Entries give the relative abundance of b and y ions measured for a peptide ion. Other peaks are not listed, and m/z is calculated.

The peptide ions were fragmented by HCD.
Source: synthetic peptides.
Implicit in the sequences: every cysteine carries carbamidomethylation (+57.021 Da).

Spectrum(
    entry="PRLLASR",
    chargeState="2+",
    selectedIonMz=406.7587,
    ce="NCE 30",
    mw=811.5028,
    msms=[(175.119, 100, "y1"), (262.151, 14, "y2"), (319.703, 1, "b6^2"), (551.366, 56, "b5"), (638.398, 38, "b6")]
)

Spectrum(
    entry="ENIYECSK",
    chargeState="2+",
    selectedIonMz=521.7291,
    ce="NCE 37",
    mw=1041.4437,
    msms=[(147.113, 17, "y1"), (234.145, 45, "y2"), (244.093, 48, "b2"), (343.644, 2, "y5^2"), (357.177, 2, "b3"), (394.175, 100, "y3"), (457.208, 15, "y7^2"), (520.240, 1, "b4"), (523.218, 73, "y4"), (686.281, 97, "y5"), (799.365, 19, "y6"), (913.408, 2, "y7")]
)

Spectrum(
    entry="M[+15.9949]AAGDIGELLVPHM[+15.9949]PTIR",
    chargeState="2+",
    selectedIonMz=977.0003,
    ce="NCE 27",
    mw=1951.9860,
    msms=[(175.119, 3, "y1"), (219.080, 6, "b2"), (290.117, 4, "b3"), (347.138, 1, "b4"), (462.165, 10, "b5"), (486.303, 13, "y4"), (575.249, 7, "b6"), (632.271, 1, "b7"), (633.339, 3, "y5"), (689.879, 1, "y12^2"), (746.421, 6, "y13^2"), (761.313, 6, "b8"), (770.398, 2, "y6"), (803.935, 1, "y14^2"), (832.445, 3, "y15^2"), (867.451, 100, "y7"), (867.964, 5, "y16^2"), (874.398, 10, "b9"), (966.519, 16, "y8"), (987.482, 13, "b10"), (1079.603, 10, "y9"), (1086.550, 21, "b11"), (1192.687, 7, "y10"), (1320.662, 1, "b13"), (1321.730, 3, "y11"), (1378.751, 13, "y12"), (1467.697, 3, "b14"), (1491.835, 3, "y13"), (1663.884, 2, "y15"), (1778.882, 1, "b17")]
)

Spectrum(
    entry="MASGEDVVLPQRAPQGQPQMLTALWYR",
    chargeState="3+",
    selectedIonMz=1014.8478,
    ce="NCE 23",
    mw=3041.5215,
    msms=[(175.119, 6, "y1"), (203.085, 4, "b2"), (338.182, 3, "y2"), (476.181, 8, "b5"), (524.262, 4, "y3"), (591.208, 8, "b6"), (639.837, 20, "y10^2"), (690.276, 19, "b7"), (708.383, 3, "y5"), (789.345, 23, "b8"), (809.430, 7, "y6"), (844.932, 12, "y14^2"), (880.451, 4, "y15^2"), (882.939, 11, "b17^2"), (902.429, 29, "b9"), (922.515, 7, "y7"), (958.502, 6, "y16^2"), (1053.555, 4, "y8"), (1071.057, 100, "y18^2"), (1127.599, 35, "y19^2"), (1177.134, 27, "y20^2"), (1226.668, 7, "y21^2"), (1278.666, 24, "y10"), (1284.181, 9, "y22^2"), (1354.678, 5, "b13"), (1764.870, 4, "b17")]
)

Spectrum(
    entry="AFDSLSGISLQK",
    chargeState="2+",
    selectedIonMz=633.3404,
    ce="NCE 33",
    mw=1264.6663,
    msms=[(147.113, 18, "y1"), (219.113, 35, "b2"), (275.171, 11, "y2"), (334.140, 24, "b3"), (388.255, 8, "y3"), (421.172, 15, "b4"), (475.287, 33, "y4"), (534.256, 4, "b5"), (588.372, 5, "y5"), (621.288, 4, "b6"), (645.393, 35, "y6"), (678.309, 4, "b7"), (732.425, 100, "y7"), (791.393, 8, "b8"), (845.509, 23, "y8"), (932.541, 31, "y9"), (1047.568, 58, "y10")]
)

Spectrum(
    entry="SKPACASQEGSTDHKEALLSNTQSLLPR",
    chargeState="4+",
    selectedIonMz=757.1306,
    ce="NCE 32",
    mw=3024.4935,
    msms=[(157.097, 2, "b3^2"), (175.119, 14, "y1"), (216.134, 40, "b2"), (272.172, 47, "y2"), (313.187, 2, "b3"), (357.219, 3, "y6^2"), (385.256, 30, "y3"), (407.743, 3, "y7^2"), (498.340, 28, "y4"), (544.255, 4, "b5"), (585.372, 100, "y5"), (700.000, 4, "b20^3"), (702.324, 2, "b7"), (713.430, 47, "y6"), (738.015, 2, "b21^3"), (771.697, 3, "b22^3"), (814.478, 21, "y7"), (830.383, 5, "b8"), (857.378, 4, "b16^2"), (892.897, 6, "b17^2"), (911.495, 6, "y16^2"), (928.521, 12, "y8"), (937.463, 7, "y26^3"), (949.439, 8, "b18^2"), (959.425, 3, "b9"), (1005.981, 8, "b19^2"), (1015.553, 20, "y9"), (1034.045, 3, "y19^2"), (1049.497, 6, "b20^2"), (1106.519, 6, "b21^2"), (1128.637, 6, "y10"), (1319.553, 3, "b13")]
)